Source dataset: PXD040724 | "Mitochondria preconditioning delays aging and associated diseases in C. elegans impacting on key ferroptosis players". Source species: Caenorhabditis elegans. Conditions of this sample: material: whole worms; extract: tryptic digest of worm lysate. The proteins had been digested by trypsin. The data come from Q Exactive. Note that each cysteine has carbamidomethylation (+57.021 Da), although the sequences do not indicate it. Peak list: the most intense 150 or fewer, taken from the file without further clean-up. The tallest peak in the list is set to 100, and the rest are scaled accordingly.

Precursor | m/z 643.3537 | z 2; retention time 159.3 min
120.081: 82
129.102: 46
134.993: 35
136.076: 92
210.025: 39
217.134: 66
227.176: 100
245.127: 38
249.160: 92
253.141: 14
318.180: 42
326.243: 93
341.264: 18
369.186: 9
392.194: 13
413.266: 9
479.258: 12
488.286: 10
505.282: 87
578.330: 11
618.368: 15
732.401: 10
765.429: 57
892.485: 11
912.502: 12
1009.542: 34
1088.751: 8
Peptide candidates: {"YIPFFLGAVMK": "high, 99%"}
Mods: none
Elemental formula: C65H96N12O13S
Calculated monoisotopic mass: 1284.6941 Da
Intensity explained: 65%
Bond coverage: 5 of 10
Source protein: Glutathione S-transferase kappa 1 (gstk-1, Q09652)
Protein positions: 39-49
Protein's organism: Caenorhabditis elegans
Measured neutral mass: 1284.693 Da
Stretches of unproven order: Y1-I2, G7-K11
Peak assignments:
m/z 505.282: y5
m/z 253.141: y5²⁺
m/z 618.368: y6
m/z 765.429: y7
m/z 912.502: y8
m/z 1009.542: y9
m/z 129.102: y1-H2O
m/z 249.160: a2
m/z 217.134: PF-CO internal
m/z 245.127: PF internal
m/z 318.180: FLG internal
m/z 392.194: PFF internal
m/z 120.081: Imm-F
m/z 136.076: Imm-Y